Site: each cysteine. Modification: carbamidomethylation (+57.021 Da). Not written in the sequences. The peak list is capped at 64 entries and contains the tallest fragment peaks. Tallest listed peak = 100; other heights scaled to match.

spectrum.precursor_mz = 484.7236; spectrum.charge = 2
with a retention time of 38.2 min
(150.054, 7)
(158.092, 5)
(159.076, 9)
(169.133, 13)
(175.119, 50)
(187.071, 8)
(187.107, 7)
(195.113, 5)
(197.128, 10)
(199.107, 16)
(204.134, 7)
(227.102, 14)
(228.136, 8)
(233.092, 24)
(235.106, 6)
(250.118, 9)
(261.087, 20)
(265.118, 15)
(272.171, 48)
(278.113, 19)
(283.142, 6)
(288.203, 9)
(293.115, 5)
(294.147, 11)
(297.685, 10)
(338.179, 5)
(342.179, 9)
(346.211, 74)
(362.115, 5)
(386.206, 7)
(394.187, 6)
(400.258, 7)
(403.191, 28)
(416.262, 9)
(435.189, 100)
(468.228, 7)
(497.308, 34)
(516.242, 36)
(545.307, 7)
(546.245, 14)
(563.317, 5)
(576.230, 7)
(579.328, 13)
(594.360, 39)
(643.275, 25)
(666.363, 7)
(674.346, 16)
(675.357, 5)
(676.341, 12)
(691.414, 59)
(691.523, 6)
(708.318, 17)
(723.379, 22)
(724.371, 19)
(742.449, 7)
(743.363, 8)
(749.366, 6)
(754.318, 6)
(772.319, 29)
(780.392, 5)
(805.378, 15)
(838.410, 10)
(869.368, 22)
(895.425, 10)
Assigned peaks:
| m/z | ion |
|---|---|
| 169.133 | a2 |
| 197.128 | b2 |
| 294.147 | y2 |
| 403.191 | y7-CH4SO++ |
| 435.189 | y7++ |
| 576.230 | internal PEGYE |
| 643.275 | y5 |
| 708.318 | y6-CH4SO |
| 772.319 | y6 |
| 805.378 | y7-CH4SO |
| 869.368 | y7 |
Putative peptide: VPEGYEM[+15.9949]K
Probability correct: 99%
Calculated mass: 967.4321 Da
Mass error: +0.6 ppm
Matched intensity: 26%
Bond coverage: 4 of 7
Protein: Small ribosomal subunit protein bS16 (rpsP, O66523)
Protein positions: 83-90
Organism: Aquifex aeolicus
Measured neutral mass: 967.433 Da
Peptide ends: one end was not made by the enzyme
Order not shown by the fragments: G4-E6, M7-K8

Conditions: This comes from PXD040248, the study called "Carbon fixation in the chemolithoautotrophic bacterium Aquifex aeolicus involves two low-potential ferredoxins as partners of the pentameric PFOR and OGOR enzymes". Sample origin: Aquifex aeolicus. The sample: strain: VF5; material: cells; medium: SME mineral medium with thiosulfate under H2/CO2; time: late exponential phase; extract: total protein extract (5% SDS), S-Trap digestion. Proteins were digested with trypsin. MS/MS on Q Exactive, fragmentation by HCD.